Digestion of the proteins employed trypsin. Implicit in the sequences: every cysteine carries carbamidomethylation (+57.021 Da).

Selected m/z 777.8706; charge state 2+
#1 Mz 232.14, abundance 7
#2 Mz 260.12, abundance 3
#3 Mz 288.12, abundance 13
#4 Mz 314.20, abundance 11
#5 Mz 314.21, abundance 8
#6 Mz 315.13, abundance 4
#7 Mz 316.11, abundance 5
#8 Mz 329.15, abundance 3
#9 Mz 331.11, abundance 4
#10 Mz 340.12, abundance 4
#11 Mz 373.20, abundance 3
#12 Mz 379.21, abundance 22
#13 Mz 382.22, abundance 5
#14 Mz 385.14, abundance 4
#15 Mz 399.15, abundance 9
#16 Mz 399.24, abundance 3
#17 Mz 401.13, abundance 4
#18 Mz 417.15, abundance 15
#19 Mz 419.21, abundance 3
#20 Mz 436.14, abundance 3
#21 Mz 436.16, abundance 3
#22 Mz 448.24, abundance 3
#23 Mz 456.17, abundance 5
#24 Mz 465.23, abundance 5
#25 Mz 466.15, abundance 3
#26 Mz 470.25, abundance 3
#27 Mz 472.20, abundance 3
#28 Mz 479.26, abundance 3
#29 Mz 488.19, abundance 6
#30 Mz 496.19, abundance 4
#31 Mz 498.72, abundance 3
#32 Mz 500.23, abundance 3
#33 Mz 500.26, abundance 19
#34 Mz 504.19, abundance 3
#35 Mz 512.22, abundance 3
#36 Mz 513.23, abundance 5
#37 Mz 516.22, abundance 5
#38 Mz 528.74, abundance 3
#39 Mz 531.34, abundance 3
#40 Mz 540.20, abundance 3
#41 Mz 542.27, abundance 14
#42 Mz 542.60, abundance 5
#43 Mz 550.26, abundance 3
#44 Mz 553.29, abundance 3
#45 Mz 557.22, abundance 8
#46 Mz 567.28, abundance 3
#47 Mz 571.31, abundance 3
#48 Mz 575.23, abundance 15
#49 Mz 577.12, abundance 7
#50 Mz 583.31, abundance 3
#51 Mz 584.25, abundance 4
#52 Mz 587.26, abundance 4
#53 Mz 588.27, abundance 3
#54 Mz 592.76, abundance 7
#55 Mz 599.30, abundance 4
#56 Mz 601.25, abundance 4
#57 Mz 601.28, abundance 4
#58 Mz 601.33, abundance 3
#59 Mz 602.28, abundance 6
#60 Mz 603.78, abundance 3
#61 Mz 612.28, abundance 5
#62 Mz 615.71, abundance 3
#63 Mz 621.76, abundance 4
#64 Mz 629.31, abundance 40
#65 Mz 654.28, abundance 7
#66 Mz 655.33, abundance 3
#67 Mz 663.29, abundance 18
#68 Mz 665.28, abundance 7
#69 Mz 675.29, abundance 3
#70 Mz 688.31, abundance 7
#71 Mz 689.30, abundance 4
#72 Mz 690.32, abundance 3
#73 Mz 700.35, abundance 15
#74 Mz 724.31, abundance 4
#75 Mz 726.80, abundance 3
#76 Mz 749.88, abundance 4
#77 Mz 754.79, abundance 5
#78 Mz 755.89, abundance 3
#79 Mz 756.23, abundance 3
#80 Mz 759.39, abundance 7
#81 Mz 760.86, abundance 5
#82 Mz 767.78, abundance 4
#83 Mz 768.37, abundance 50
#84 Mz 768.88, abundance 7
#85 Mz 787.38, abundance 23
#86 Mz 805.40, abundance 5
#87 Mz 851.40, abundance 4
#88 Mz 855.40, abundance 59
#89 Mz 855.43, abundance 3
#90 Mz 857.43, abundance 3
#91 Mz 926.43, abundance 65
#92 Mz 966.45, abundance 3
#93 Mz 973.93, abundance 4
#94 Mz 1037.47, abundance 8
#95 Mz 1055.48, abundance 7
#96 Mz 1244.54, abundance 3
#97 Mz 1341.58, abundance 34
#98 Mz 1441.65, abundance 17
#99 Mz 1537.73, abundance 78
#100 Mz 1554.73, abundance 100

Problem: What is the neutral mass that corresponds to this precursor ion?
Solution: The expression (m/z − 1.00728) × 2 evaluates to 1553.727 Da.

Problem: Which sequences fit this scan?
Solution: LVTGEEASPEYFGR
Probability correct: 99%

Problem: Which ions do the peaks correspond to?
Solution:
- y2, 232.14
- internal-TGE, 288.12
- b3, 314.21
- internal-GEE, 316.11
- y3, 379.21
- b5, 500.26
- y4, 542.27
- y10-NH3++, 584.25
- y10++, 592.76
- b6, 629.31
- y5-NH3, 654.28
- y12-NH3++, 663.29
- b7, 700.35
- y6, 768.37
- precursor-H2O++, 768.88
- b8, 787.38
- y7, 855.40
- y8, 926.43
- y9-H2O, 1037.47
- y9, 1055.48
- y13, 1441.65
- precursor, 1554.73

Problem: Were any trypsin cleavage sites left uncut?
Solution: There are none.

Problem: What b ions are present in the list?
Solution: b3, b5, b6, b7 and b8.

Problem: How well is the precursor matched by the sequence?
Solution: The error is -6.1 ppm, given a calculated m/z of 777.8754.

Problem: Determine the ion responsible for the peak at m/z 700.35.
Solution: You are looking at b7 at m/z 700.35, which corresponds to the first 7 residues (LVTGEEA), charge 1+.